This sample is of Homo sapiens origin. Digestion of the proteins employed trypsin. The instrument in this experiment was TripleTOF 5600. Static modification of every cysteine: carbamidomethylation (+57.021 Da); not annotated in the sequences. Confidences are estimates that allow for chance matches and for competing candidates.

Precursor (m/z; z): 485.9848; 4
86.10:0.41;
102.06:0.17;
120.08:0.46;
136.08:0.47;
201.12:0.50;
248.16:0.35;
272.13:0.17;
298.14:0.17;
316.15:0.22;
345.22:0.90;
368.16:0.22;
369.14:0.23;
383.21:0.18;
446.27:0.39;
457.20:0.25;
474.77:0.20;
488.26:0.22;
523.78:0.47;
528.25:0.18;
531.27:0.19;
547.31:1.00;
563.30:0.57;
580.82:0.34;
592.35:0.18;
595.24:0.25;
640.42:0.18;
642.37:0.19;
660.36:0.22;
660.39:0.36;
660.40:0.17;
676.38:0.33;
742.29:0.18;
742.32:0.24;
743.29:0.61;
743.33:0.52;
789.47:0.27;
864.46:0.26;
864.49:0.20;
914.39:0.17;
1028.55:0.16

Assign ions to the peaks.
86.10 is imm L/I; 120.08 is imm F; 136.08 is imm Y; 248.16 is y2; 272.13 is b3; 345.22 is y3; 446.27 is y4; 457.20 is b6; 528.25 is b7; 547.31 is y5; 660.39 is y6; 789.47 is y7-18; 864.49 is y8; 914.39 is b10

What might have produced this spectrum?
{"AAEAGGAEEQYGFLTTPTK": "99%"}

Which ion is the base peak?
m/z 547.31: y5, the last 5 residues (TTPTK), charge 1+.

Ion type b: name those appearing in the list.
b3, b6, b7 and b10.

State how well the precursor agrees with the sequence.
The calculated m/z is 485.9864, so the error is -3.2 ppm.